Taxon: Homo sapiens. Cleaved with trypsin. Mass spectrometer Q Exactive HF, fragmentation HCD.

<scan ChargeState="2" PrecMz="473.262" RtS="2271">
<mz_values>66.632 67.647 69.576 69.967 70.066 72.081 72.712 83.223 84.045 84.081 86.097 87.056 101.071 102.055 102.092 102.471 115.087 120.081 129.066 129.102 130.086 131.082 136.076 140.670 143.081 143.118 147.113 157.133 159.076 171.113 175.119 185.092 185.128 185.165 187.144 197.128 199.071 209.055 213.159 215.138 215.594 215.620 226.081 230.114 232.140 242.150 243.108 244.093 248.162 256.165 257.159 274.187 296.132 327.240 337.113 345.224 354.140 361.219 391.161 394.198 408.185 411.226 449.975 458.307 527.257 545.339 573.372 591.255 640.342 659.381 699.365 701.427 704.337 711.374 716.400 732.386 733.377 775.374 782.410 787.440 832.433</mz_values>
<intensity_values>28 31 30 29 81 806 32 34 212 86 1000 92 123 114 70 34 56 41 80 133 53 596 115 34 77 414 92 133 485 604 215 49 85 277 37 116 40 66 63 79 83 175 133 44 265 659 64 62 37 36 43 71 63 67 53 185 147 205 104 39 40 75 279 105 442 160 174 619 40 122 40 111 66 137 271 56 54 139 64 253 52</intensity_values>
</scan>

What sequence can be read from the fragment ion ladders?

The 2+ precursor at m/z 473.262 corresponds to a neutral mass of 944.509 Da.

From the C-terminus, the y series, with water plus one proton (19.018) as its origin:
y1 175.119: +156.101 = R
y2 232.140: +57.021 = G
y3 345.224: +113.084 = L/I
y4 458.307: +113.083 = L/I
y5 545.339: +87.032 = S
y6 659.381: +114.042 = N
y7 716.400: +57.019 = G
y8 787.440: +71.040 = A
How far from the last y ion to MH+? 158.08 = a gap (could be A + S, or G + T, in either order)

b ions: N-terminus first, starting mass one proton (1.007):
b2 159.076: +158.069 = a gap (could be A + S, or G + T, in either order)
b3 230.114: +71.038 = A

Partial sequence: [gap 158.069]AGNSLLGR. L stands for leucine or isoleucine, which have the same mass.

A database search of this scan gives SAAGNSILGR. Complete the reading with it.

The gap of 158.069 is SA, calculated 158.069.
The whole peptide comes to 944.504 Da, against 944.509 measured.

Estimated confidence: strong, 90%
Fragment ions:
| m/z | ion |
|---|---|
| 86.10 | imm. L/I |
| 87.06 | imm. N |
| 131.08 | a2 |
| 159.08 | b2 |
| 175.12 | y1 |
| 230.11 | b3 |
| 232.14 | y2 |
| 243.11 | internal-AGN |
| 345.22 | y3 |
| 458.31 | y4 |
| 545.34 | y5 |
| 659.38 | y6 |
| 716.40 | y7 |
| 787.44 | y8 |